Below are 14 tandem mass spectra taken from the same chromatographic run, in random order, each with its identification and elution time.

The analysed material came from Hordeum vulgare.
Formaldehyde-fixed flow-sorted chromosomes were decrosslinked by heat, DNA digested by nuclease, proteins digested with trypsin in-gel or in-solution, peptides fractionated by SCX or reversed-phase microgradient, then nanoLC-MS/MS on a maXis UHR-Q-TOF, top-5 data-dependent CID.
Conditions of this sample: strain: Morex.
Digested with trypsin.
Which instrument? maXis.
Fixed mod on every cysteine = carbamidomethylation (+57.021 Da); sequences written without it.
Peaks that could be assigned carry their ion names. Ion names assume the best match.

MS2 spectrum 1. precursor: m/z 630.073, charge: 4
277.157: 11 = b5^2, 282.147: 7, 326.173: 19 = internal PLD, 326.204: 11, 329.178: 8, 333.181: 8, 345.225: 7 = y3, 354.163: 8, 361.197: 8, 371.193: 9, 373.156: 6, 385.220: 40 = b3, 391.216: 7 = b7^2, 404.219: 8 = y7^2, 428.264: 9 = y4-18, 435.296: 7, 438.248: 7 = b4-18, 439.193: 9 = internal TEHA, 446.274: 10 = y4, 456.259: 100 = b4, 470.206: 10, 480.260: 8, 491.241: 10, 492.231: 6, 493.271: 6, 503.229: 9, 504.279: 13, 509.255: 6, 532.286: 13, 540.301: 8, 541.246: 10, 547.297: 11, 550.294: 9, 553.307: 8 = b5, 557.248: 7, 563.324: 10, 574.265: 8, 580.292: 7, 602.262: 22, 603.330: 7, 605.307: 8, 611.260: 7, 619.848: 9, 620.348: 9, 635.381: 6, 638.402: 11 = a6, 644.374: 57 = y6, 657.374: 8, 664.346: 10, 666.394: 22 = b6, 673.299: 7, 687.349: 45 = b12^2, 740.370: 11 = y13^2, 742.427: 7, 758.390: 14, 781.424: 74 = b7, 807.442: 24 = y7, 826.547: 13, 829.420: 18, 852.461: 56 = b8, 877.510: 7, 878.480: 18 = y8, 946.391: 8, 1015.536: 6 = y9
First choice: RLDAPLDAWAYTEHAYPTTVAR - 99%
RT: 48.2 min

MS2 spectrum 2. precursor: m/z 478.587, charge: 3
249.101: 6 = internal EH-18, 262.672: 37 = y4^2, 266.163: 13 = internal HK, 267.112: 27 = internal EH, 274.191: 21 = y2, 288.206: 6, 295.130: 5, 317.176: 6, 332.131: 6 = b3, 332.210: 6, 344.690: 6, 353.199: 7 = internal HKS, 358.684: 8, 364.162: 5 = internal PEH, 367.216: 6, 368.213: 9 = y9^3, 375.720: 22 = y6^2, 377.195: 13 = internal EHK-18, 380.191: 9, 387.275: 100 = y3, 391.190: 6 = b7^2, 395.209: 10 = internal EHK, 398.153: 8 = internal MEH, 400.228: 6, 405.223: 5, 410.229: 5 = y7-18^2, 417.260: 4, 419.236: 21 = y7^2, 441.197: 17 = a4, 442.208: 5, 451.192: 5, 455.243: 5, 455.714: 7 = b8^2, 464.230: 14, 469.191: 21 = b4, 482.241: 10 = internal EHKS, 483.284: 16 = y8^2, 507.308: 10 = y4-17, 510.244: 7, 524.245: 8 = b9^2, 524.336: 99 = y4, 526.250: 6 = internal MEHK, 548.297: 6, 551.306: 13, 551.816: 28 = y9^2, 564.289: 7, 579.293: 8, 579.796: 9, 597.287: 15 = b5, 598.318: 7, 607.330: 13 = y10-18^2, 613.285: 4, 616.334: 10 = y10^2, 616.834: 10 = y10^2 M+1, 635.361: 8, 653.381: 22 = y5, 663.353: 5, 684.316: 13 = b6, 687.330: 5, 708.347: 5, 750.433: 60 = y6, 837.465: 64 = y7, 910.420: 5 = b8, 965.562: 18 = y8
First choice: AMEHKSPEHLVR - 99%
RT: 6.1 min

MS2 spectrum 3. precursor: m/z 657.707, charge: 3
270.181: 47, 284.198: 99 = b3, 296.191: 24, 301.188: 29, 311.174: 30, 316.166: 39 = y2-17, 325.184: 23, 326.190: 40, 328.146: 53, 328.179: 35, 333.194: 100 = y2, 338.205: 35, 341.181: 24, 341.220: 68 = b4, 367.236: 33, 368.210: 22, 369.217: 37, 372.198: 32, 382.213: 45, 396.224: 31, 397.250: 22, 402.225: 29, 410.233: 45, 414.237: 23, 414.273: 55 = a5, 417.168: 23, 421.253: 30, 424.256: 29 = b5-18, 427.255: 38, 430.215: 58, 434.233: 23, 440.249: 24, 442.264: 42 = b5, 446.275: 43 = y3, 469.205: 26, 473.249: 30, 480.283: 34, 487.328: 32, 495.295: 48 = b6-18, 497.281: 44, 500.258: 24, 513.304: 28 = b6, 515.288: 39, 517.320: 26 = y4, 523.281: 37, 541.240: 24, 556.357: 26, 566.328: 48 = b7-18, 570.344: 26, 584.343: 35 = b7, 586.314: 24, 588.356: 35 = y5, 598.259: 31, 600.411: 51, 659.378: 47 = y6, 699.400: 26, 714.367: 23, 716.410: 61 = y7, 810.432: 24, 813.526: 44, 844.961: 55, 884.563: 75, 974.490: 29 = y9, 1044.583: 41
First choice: GLLGTAATIAKEEGAAALWK - 99%
RT: 57.3 min

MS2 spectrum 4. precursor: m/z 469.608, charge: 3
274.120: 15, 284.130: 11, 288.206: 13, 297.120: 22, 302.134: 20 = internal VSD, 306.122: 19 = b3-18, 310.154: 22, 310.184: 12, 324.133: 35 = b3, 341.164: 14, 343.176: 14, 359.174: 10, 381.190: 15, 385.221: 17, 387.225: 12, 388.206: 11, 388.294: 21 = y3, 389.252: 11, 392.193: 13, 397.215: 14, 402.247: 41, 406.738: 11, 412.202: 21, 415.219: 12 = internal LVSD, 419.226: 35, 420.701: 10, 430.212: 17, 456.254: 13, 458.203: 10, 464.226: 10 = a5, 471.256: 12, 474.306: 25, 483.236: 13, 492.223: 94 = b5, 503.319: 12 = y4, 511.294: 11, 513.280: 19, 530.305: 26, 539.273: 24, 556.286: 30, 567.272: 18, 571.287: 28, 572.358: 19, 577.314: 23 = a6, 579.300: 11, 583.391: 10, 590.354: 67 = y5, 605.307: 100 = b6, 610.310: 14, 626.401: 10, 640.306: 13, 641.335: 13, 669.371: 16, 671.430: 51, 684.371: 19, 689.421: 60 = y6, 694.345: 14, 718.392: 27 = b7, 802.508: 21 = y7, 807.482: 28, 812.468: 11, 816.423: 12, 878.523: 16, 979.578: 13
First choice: HADPALLVSDLKK - 99%
RT: 31.6 min

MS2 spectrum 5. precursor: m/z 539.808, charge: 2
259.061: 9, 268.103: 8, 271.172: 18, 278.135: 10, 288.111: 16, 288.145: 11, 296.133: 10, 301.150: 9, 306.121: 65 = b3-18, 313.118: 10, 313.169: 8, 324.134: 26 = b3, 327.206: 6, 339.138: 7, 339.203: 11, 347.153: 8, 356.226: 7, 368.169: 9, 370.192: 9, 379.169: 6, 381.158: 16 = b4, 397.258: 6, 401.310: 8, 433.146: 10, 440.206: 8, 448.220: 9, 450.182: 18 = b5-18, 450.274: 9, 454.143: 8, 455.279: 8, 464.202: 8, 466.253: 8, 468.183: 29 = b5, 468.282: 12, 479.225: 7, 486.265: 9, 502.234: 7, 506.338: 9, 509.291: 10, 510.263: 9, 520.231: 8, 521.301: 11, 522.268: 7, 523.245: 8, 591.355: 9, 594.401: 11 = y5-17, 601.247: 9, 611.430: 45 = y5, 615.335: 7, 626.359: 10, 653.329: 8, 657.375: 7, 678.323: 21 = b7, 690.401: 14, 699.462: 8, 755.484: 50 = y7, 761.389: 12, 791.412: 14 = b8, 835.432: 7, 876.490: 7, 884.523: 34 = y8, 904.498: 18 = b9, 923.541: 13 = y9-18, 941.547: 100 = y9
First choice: HGEGSPLLLR - 99%
RT: 20.4 min

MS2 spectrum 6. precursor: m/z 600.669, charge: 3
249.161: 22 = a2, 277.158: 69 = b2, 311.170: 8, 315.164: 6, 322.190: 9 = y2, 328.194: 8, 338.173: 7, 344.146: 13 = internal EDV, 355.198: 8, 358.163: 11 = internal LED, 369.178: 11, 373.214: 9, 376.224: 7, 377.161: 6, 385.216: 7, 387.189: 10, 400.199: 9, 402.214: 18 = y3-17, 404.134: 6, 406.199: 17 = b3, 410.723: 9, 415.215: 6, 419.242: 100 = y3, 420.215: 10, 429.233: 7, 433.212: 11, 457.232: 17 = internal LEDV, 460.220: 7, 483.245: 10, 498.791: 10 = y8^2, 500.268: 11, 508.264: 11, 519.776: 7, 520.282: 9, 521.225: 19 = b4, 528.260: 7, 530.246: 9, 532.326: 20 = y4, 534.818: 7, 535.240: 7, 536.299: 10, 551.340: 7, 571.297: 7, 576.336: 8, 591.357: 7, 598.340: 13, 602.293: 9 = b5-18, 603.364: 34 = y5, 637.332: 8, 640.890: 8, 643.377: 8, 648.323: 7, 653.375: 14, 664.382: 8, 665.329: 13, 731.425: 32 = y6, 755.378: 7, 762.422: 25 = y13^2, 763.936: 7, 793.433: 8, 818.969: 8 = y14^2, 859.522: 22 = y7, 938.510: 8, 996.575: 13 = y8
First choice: YLEDVLAHKQAIPFR - 99%
RT: 43.1 min

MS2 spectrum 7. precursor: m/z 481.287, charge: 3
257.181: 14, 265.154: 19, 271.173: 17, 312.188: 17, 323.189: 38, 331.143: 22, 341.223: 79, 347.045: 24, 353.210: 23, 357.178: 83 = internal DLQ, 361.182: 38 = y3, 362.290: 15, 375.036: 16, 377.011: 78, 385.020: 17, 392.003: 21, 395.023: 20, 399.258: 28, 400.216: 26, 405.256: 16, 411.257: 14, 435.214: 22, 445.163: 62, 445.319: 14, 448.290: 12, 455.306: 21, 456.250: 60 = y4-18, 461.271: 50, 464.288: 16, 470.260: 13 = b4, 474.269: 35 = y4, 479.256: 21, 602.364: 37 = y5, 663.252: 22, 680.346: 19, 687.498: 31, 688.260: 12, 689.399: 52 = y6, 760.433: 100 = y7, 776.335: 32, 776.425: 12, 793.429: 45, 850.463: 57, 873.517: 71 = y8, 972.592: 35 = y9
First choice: IDLQVLASKLEGR - 98%
RT: 52.3 min

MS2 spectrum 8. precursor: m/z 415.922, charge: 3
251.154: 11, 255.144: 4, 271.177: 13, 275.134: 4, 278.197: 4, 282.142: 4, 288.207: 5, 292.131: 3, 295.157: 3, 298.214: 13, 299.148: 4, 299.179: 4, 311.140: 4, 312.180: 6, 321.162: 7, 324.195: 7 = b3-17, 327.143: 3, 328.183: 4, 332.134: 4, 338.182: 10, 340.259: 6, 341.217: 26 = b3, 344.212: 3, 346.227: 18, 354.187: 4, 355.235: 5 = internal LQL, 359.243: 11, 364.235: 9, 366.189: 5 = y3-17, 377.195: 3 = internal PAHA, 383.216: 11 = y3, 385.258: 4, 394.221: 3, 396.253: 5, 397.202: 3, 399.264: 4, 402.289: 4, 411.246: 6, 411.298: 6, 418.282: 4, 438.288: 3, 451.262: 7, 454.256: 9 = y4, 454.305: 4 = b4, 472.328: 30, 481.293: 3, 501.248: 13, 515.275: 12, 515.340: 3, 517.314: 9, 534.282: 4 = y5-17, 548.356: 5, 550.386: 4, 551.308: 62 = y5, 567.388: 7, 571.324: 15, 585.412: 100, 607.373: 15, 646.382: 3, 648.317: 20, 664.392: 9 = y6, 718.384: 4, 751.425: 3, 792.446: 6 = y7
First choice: IQVLQLPAHAR - 98%
RT: 31.8 min

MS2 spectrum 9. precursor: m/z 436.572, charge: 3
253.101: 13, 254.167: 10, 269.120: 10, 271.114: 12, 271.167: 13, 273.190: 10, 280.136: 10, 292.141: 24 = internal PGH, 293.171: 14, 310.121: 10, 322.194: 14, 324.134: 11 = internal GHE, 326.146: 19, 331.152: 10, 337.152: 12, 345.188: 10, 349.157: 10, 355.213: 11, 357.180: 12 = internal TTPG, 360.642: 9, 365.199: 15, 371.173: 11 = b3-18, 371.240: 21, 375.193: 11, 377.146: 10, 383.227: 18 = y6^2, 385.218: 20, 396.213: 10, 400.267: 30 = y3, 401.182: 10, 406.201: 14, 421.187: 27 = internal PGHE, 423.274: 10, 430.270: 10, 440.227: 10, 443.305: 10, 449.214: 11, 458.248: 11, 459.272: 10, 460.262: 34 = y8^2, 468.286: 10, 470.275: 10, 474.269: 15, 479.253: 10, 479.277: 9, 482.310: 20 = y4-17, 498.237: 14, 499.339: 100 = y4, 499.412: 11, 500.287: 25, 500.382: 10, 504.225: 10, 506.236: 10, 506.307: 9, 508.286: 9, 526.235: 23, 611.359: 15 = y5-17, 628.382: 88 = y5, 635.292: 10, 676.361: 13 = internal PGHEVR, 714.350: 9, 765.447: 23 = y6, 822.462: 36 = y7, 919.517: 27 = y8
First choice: WTTPGHEVRPK - 99%
RT: 7.4 min

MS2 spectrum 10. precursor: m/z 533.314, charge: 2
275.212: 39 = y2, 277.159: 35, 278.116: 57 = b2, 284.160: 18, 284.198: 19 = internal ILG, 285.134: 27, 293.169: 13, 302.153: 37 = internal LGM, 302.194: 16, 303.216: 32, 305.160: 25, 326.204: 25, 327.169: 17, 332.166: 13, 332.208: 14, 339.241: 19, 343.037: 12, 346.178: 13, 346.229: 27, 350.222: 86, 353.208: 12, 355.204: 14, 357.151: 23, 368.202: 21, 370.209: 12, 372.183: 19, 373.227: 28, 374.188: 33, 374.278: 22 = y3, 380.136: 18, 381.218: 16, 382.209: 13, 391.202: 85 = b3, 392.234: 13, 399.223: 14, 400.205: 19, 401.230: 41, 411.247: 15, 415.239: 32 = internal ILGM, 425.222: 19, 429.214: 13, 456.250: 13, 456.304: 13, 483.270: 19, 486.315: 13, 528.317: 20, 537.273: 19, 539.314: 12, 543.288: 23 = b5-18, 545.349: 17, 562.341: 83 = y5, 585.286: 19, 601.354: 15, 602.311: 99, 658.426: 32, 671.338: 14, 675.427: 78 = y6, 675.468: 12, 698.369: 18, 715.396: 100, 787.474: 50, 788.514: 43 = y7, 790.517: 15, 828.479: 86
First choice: NYILGMVKK - 99%
RT: 28.9 min

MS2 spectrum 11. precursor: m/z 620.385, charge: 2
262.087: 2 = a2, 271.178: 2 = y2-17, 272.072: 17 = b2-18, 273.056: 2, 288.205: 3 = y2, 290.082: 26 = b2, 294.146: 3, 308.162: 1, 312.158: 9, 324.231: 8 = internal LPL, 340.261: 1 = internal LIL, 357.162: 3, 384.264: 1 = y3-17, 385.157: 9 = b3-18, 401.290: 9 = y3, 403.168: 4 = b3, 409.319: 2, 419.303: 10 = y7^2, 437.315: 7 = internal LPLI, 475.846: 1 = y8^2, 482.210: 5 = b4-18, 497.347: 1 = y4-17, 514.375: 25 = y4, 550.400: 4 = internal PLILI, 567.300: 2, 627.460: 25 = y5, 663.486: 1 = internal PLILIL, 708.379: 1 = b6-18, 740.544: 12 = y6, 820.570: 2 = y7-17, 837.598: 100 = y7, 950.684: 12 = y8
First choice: ECLPLILILR - 98%
RT: 62.4 min

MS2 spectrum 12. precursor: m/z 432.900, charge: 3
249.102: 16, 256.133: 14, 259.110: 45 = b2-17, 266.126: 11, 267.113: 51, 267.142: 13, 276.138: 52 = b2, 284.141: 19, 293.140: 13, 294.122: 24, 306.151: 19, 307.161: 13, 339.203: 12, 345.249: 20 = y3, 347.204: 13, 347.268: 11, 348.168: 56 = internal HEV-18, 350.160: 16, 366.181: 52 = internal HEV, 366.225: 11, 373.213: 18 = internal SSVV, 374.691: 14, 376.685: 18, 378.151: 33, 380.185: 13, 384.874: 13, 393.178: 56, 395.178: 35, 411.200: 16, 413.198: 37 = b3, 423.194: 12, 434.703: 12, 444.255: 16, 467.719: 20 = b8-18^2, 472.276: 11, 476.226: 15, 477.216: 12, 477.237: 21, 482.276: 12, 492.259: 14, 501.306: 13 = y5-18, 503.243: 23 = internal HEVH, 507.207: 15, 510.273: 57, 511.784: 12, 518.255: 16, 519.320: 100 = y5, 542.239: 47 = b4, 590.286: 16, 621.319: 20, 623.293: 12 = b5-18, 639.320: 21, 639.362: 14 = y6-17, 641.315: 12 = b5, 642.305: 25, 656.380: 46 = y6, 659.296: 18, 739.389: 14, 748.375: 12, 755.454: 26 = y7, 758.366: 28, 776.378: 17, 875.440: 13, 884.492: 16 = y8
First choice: FQHEVHSSVVK - 99%
RT: 6.2 min

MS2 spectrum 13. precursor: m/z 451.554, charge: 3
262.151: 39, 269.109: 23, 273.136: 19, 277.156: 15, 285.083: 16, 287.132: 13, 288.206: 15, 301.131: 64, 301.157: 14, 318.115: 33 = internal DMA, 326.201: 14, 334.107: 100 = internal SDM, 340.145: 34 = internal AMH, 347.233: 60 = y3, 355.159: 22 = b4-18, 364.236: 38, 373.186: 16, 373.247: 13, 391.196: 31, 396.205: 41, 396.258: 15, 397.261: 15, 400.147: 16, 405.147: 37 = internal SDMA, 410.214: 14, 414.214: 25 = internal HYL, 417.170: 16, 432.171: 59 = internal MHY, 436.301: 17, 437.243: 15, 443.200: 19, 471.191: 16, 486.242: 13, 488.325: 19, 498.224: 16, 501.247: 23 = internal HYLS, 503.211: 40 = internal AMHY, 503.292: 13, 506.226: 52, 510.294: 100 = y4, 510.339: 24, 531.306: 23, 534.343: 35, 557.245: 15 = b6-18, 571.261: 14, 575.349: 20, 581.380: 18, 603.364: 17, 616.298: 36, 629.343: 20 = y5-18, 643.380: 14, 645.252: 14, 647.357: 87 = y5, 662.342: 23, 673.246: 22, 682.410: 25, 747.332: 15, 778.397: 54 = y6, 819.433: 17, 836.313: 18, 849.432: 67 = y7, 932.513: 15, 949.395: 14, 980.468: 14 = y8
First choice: GLSDMAMHYLSK - 99%
RT: 44.1 min

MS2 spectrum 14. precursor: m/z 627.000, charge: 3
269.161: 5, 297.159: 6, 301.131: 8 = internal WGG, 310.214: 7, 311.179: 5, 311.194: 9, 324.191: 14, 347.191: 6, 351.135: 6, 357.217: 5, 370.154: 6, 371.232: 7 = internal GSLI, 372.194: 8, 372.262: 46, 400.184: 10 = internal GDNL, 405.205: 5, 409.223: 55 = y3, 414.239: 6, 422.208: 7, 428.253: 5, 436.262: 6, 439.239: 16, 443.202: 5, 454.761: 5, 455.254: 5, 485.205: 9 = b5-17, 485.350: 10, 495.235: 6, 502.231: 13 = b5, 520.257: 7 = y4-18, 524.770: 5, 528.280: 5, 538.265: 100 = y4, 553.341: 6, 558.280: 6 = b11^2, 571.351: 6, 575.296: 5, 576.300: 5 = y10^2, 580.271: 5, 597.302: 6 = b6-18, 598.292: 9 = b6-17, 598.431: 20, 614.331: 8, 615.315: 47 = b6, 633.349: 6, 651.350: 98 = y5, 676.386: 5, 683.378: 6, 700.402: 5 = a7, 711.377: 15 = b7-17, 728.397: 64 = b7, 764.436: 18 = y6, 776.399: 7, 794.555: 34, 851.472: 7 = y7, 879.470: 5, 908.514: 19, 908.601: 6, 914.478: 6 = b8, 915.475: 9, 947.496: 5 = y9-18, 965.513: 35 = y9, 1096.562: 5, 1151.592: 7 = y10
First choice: SKGDNLLWGGSLIEYAR - 99%
RT: 53.0 min